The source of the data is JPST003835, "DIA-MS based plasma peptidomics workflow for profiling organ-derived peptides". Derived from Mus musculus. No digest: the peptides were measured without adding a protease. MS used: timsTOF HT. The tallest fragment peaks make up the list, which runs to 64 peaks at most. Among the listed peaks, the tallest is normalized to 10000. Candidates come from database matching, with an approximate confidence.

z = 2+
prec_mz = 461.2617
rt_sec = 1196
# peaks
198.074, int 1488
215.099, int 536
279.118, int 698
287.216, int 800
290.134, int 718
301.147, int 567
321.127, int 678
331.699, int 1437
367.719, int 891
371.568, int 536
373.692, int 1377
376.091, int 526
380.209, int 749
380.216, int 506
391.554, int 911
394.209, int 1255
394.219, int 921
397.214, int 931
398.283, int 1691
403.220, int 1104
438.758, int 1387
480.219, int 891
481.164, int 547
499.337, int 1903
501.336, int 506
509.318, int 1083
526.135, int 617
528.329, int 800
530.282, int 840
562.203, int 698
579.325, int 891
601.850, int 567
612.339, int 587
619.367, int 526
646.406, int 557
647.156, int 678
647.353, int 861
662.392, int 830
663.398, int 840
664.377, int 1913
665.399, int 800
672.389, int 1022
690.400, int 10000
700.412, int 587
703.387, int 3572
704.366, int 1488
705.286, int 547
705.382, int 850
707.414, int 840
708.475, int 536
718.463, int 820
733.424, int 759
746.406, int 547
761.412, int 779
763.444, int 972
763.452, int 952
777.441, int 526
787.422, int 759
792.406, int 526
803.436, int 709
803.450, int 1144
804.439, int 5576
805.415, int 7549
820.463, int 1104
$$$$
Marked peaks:
y5	664.38
y6	763.44
y7	820.46
b6	690.40
b7	804.44
y2-NH3	215.10
y5-NH3	647.35
y6-NH3	746.41
y7-NH3	803.44
b4-NH3	397.21
b5-H2O	509.32
b6-H2O	672.39
b7-NH3	787.42
b7-NH3 2+	394.21
Match: TGVRIYNV - very strong
Formula: C41H68N12O12
Calculated monoisotopic mass: 920.5080 Da
Precursor mass error: +1.0 ppm
Matched intensity: 35%
Bonds covered: 5 of 7
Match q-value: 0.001
Neutral mass: 920.509 Da
Order not shown by the fragments: R4-Y6